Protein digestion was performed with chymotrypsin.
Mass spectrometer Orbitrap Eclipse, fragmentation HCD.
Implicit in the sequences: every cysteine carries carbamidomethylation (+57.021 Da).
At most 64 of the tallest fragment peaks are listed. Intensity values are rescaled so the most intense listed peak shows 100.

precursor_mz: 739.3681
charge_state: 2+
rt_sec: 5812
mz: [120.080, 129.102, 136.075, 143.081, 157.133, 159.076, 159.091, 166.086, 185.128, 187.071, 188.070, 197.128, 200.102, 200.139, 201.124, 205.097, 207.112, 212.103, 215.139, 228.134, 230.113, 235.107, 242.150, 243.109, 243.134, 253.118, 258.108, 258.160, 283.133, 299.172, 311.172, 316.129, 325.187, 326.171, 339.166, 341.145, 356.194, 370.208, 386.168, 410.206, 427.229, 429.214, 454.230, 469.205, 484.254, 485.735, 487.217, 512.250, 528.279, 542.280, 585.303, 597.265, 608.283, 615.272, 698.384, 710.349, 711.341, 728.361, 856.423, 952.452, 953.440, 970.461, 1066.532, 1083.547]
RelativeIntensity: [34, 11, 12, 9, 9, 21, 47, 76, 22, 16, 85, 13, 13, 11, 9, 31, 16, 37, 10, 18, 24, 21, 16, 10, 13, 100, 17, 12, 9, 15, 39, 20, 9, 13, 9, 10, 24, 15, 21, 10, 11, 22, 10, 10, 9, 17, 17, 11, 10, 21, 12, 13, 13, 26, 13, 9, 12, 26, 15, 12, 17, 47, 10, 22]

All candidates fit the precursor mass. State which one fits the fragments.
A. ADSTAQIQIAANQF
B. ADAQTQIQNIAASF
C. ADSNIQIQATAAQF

It is B, ADAQTQIQNIAASF.

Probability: 99%
Annotated peaks: Imm-F (120.080) | int. AA (143.081) | int. IA-CO (157.133) | a2 (159.076) | y1 (166.086) | int. IA (185.128) | b2 (187.071) | int. AQ (200.102) | int. NI-CO (200.139) | int. NI (228.134) | a3 (230.113) | y2-H2O (235.107) | int. QI (242.150) | int. QN (243.109) | y2 (253.118) | b3 (258.108) | int. NIA (299.172) | int. IQN (356.194) | int. QIQ (370.208) | b4 (386.168) | int. QNIA (427.229) | b5-H2O (469.205) | int. QIQN (484.254) | b5 (487.217) | b6-H2O (597.265) | b6 (615.272) | b7-H2O (710.349) | b7-NH3 (711.341) | b7 (728.361) | b8 (856.423) | b9-H2O (952.452) | b9-NH3 (953.440) | b9 (970.461) | b10-NH3 (1066.532) | b10 (1083.547)